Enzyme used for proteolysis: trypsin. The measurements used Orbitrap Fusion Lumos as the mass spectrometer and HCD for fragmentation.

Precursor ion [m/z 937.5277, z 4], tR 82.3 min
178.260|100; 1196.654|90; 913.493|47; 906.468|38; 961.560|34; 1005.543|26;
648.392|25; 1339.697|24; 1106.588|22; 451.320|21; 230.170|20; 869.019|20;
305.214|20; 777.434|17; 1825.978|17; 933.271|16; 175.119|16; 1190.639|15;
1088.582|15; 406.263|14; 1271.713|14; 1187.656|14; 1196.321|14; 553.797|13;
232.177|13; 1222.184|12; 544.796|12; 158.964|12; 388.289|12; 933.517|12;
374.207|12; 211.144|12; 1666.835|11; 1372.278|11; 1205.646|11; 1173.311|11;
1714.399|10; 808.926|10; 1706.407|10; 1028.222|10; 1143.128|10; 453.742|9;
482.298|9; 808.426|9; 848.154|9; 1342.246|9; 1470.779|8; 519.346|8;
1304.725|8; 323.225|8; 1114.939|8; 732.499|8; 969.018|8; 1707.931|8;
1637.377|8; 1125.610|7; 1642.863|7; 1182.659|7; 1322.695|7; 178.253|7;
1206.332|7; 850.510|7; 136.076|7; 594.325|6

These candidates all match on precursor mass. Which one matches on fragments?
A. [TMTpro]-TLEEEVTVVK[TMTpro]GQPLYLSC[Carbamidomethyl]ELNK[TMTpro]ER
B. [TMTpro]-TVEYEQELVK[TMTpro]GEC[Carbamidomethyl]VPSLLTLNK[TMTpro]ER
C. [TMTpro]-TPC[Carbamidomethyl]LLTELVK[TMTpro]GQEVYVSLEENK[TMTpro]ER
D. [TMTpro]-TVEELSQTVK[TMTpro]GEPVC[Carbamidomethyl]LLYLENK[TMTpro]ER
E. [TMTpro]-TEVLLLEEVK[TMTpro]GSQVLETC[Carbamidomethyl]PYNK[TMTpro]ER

Answer: A

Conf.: 0.99
Peak assignments: 136.076 imm(Y); 175.119 y1; 211.144 int. PL; 305.214 whole tag; 374.207 int. PLY; 406.263 b1; 482.298 y5^2; 519.346 b2; 648.392 b3; 732.499 int. TVVK[TMTpro]; 777.434 b4; 808.426 y10^2; 808.926 y10^2+i; 848.154 y16^3; 850.510 y4; 869.019 b10^2; 906.468 b5; 913.493 y12^2; 933.271 precursor-NH3^4; 933.517 precursor-NH3^4+i; 961.560 b12^2; 969.018 y13-NH3^2; 1005.543 b6; 1088.582 b7-H2O; 1106.588 b7; 1187.656 b8-H2O; 1205.646 b8; 1222.184 y15^2; 1271.713 y16^2; 1304.725 b9; 1339.697 y8; 1825.978 y12